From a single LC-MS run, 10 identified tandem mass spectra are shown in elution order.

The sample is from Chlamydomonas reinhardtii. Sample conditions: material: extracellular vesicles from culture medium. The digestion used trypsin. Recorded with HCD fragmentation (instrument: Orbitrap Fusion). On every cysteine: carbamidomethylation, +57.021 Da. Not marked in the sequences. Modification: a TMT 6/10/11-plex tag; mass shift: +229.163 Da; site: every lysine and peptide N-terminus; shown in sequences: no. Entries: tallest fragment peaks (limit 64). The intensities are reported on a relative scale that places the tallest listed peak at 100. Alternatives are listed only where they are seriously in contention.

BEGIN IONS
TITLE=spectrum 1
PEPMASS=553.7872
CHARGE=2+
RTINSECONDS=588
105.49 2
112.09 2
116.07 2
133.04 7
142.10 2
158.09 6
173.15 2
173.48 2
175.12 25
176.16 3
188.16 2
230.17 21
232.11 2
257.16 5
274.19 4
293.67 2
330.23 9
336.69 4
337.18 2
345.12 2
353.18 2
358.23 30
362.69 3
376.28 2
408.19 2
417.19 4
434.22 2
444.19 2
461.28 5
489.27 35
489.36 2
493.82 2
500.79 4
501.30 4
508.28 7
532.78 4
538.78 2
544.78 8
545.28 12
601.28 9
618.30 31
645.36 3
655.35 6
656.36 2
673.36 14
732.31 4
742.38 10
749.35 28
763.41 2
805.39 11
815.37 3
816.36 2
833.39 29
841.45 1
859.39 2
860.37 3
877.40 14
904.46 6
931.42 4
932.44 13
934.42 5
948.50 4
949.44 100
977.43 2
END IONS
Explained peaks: y1 +R at 175.12, y2 +V at 274.19, y3 +C at 434.22, y5 +PS at 618.30, y6 +M at 749.35, b1 +Q at 358.23, b2 +M at 489.27, b4 +PS at 673.36, b5 +C at 833.39, y1-17 at 158.09, y2-17 at 257.16, y3-17 at 417.19, y5-17 at 601.28, b4-18 at 655.35, b5-18 at 815.37, b5-17 at 816.36, a1 at 330.23, a2 at 461.28, a4 at 645.36, a5 at 805.39, p-18(2+) at 544.78, p-17(2+) at 545.28, int(PSC) at 345.12, imm. R-17 at 112.09, imm. C(cam) at 133.04, whole tag at 230.17
ID: QMPSCVR
Chance of being right: 0.98
Mods: only the fixed ones | Monoisotopic mass: 1105.5575 Da | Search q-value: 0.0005

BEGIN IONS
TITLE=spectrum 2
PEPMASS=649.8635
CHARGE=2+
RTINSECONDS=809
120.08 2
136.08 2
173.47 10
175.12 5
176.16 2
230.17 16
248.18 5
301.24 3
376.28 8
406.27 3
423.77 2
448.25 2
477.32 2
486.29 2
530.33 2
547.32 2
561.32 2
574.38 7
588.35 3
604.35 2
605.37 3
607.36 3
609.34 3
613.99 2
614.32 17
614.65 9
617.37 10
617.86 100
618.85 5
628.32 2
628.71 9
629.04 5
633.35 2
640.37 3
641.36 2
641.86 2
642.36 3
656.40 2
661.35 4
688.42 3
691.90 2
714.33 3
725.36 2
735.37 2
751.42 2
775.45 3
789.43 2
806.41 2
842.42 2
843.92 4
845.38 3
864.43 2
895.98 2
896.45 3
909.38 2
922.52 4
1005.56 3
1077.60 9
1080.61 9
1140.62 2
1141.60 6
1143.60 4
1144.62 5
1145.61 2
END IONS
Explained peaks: y1 +K at 376.28, y2 +T at 477.32, y3 +P at 574.38, y4 +N at 688.42, y5 +S at 775.45, y6 +F at 922.52, b4 at 725.36, b4-64 at 661.35, p-64(2+) at 617.86, imm. F at 120.08, whole tag at 230.17
ID: M(+15.99)FSNPTK
Chance of being right: 0.90
Mods: oxidation on M1 | Monoisotopic mass: 1297.7106 Da | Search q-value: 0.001

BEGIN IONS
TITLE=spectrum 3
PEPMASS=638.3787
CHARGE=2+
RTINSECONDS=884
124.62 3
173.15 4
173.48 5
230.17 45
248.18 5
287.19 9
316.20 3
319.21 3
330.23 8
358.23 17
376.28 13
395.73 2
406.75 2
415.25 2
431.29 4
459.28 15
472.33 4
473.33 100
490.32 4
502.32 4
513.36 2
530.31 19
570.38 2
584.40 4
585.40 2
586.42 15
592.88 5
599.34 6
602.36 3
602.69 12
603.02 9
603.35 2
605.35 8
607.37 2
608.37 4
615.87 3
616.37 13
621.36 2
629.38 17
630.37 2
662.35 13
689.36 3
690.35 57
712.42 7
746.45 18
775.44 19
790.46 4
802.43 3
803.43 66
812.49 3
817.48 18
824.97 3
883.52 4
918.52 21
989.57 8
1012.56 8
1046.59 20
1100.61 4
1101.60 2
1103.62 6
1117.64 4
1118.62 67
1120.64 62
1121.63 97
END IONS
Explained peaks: y1 +K at 376.28, y2 +P at 473.33, y3 +L at 586.42, y4 +C at 746.45, y5 +A at 817.48, y7 +AT at 989.57, b1 +G at 287.19, b2 +A at 358.23, b3 +T at 459.28, b4 +A at 530.31, b5 +C at 690.35, b6 +L at 803.43, a2 at 330.23, a3 at 431.29, a4 at 502.32, a5 at 662.35, a6 at 775.44, p-18(2+) at 629.38, whole tag at 230.17
ID: GATACLPK
Chance of being right: 0.99
Mods: only the fixed ones | Monoisotopic mass: 1274.7422 Da | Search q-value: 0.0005

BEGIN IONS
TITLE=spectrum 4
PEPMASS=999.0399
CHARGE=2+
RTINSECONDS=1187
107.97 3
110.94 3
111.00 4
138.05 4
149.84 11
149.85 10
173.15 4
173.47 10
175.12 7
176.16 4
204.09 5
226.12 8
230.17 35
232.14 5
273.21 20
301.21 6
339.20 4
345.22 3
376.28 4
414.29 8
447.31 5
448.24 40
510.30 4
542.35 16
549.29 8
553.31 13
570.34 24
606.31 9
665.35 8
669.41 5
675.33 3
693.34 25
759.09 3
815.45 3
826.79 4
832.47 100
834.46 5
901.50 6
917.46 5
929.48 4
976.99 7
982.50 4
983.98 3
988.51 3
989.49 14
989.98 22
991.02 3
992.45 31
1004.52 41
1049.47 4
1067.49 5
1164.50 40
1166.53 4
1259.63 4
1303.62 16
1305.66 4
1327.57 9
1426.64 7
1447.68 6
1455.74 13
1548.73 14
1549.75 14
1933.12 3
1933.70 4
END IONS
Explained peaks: y1 +K at 376.28, y2 +A at 447.31, y6 at 982.50, y8 +YN at 1259.63, y10 +PV at 1455.74, b1 +A at 301.21, b2 +I at 414.29, b3 +Q at 542.35, a1 at 273.21, whole tag at 230.17
ID: AIQPVYNNEYEAK
Chance of being right: 0.90
Mods: only the fixed ones | Monoisotopic mass: 1996.0671 Da | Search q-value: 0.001

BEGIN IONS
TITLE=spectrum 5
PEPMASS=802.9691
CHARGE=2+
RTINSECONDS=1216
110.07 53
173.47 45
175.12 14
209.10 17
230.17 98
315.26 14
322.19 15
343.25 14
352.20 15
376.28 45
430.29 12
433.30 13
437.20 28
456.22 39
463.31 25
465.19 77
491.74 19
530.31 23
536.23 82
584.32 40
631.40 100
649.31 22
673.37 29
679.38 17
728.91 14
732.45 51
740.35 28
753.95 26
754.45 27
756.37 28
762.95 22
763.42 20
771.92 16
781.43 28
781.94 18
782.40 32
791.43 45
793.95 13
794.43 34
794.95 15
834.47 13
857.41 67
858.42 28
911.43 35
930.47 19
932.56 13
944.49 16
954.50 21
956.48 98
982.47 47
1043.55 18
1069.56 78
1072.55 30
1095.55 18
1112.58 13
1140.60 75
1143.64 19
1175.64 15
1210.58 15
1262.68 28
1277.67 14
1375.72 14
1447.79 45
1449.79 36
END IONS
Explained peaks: y1 +K at 376.28, y2 +S at 463.31, y6 at 932.56, y9 +AGD at 1175.64, y10 +S at 1262.68, b1 +L at 343.25, b2 +S at 430.29, b5 +AGD at 673.37, b7 +QE at 930.47, b8 +L at 1043.55, a1 at 315.26, p-18(2+) at 793.95, whole tag at 230.17
ID: LSAGDQELVSK
Chance of being right: 0.90
Mods: only the fixed ones | Monoisotopic mass: 1603.9187 Da | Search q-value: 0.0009

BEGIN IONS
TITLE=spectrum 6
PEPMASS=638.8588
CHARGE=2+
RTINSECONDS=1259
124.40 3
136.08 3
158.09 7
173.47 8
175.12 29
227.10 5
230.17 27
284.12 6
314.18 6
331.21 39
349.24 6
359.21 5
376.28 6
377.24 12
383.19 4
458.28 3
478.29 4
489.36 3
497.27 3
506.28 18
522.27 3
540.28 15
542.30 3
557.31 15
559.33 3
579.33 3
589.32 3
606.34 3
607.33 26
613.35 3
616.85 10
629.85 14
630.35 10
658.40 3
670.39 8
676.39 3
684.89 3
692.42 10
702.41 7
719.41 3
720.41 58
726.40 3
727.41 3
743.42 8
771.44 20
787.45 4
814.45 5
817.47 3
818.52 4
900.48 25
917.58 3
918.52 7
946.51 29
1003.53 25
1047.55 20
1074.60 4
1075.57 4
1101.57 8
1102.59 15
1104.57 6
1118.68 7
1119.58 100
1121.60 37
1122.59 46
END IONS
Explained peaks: y1 +R at 175.12, y3 +GV at 331.21, y5 +PE at 557.31, y6 +L at 670.39, y7 +T at 771.44, y8 +E at 900.48, b1 +F at 377.24, b2 +E at 506.28, b3 +T at 607.33, b4 +L at 720.41, b5 +P at 817.47, b6 +E at 946.51, b7 +G at 1003.53, y1-17 at 158.09, y3-17 at 314.18, y5-17 at 540.28, b3-18 at 589.32, b4-18 at 702.41, a1 at 349.24, a2 at 478.29, a3 at 579.33, a4 at 692.42, a6 at 918.52, p-18(2+) at 629.85, p-17(2+) at 630.35, int(PE) at 227.10, int(PEG) at 284.12, int(PEGV) at 383.19, whole tag at 230.17
ID: FETLPEGVR
Chance of being right: 0.99
Mods: only the fixed ones | Monoisotopic mass: 1275.7026 Da | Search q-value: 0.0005
Likely also present: EVTVELK (2+, m/z 638.40): y1 at 376.28, b2 at 458.28, y2 at 489.36, b3 at 559.33, b5 at 787.45, y5 at 818.52, y6 at 917.58

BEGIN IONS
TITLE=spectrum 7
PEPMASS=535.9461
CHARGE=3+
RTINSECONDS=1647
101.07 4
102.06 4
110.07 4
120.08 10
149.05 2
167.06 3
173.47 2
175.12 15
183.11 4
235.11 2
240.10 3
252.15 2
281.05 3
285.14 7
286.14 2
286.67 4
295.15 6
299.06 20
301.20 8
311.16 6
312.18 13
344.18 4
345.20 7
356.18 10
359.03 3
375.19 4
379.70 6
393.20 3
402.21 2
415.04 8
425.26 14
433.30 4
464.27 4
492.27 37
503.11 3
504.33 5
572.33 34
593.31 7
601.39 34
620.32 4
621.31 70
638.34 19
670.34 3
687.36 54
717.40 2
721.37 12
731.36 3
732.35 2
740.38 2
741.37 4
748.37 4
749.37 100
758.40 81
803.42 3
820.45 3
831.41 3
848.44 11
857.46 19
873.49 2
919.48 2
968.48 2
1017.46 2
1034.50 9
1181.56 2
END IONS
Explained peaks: y1 +R at 175.12, y2 +H at 312.18, y3 +I at 425.26, y4 +F at 572.33, y4(2+) at 286.67, y5 +D at 687.36, y5(2+) at 344.18, y6 +A at 758.40, y6(2+) at 379.70, y7 +V at 857.46, b1 +D at 345.20, b2 +F at 492.27, b3 +E at 621.31, b4 +Q at 749.37, b5 +V at 848.44, b6 +A at 919.48, b7 +D at 1034.50, b8 +F at 1181.56, y2-17 at 295.15, y5-17 at 670.34, y6-18 at 740.38, y6-17 at 741.37, b4-18 at 731.36, b5-17 at 831.41, a2 at 464.27, a3 at 593.31, a4 at 721.37, p(2+) at 803.42, imm. Q at 101.07, imm. E at 102.06, imm. H at 110.07, imm. F at 120.08
ID: DFEQVADFIHR
Chance of being right: 0.99
Mods: only the fixed ones | Monoisotopic mass: 1604.8150 Da | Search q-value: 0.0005

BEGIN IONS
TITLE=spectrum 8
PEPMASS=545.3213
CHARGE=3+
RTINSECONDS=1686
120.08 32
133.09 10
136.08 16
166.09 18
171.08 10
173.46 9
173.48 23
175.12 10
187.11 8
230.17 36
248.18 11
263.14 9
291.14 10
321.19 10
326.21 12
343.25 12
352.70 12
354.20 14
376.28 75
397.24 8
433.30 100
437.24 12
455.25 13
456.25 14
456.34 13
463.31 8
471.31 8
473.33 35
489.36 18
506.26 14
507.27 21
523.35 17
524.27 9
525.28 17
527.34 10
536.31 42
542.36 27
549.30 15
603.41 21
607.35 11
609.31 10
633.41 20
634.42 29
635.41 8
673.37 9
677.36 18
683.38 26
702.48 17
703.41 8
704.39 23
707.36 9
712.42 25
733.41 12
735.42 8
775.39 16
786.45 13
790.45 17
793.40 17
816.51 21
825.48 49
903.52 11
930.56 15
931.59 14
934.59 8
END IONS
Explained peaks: y1 +K at 376.28, y2 +C at 536.31, y3 +A at 607.35, y4 +P at 704.39, y4(2+) at 352.70, b1 +I at 343.25, b2 +L at 456.34, b3 +F at 603.41, b4 +V at 702.48, b5 +N at 816.51, b6 +N at 930.56, imm. F at 120.08, whole tag at 230.17
ID: ILFVNNPACK
Chance of being right: 0.99
Mods: only the fixed ones | Monoisotopic mass: 1632.9427 Da | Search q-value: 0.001

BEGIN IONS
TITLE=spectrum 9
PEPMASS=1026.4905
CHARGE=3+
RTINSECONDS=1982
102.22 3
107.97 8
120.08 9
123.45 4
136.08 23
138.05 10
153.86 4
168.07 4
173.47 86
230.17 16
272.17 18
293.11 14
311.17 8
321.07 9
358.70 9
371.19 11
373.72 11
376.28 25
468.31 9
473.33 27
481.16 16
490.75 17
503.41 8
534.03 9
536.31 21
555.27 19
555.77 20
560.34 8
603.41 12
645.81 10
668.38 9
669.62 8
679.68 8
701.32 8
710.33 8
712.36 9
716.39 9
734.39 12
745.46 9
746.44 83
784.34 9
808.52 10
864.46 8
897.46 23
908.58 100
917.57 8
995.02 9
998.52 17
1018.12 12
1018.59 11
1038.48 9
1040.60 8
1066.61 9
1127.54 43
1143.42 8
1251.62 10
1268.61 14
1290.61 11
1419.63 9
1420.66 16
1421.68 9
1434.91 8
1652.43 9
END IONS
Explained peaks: y1 +K at 376.28, y2 +C at 536.31, y4 +PL at 746.44, y4(2+) at 373.72, b6 at 734.39, b7 +Y at 897.46, b8 +T at 998.52, b9 +E at 1127.54, b10 +Y at 1290.61, b11 +E at 1419.63, b6-18 at 716.39, imm. F at 120.08, imm. Y at 136.08, whole tag at 230.17
ID: GATTSSYTEYEFLMDENYPLCK
Chance of being right: 0.90
Mods: only the fixed ones | Monoisotopic mass: 3076.4451 Da | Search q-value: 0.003

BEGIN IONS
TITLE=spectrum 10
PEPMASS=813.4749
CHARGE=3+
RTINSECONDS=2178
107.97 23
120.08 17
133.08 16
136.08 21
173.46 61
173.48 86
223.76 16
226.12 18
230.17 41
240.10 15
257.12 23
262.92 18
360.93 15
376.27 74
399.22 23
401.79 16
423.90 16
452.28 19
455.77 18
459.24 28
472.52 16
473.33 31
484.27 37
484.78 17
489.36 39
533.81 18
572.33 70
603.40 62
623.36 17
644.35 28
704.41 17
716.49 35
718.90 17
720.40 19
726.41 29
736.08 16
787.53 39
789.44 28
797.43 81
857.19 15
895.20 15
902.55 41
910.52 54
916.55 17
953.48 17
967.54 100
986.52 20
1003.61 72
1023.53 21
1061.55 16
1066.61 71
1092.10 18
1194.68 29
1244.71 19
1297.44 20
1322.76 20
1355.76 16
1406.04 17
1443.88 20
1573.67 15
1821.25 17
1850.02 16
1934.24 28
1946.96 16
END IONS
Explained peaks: y1 +K at 376.27, y2 +L at 489.36, y3 +N at 603.40, y4 +L at 716.49, y5 +A at 787.53, y6 +D at 902.55, y7 +T at 1003.61, b2 +ND at 459.24, b3 +L at 572.33, b5 +PG at 726.41, b6 +A at 797.43, b7 +L at 910.52, b8 +G at 967.54, b9 +V at 1066.61, b10 +Q at 1194.68, y10-17 at 1355.76, int(PGA) at 226.12, int(QQ) at 257.12, whole tag at 230.17
ID: NDLPGALGVQQLTDALNLK
Chance of being right: 0.99
Mods: only the fixed ones | Monoisotopic mass: 2437.3946 Da | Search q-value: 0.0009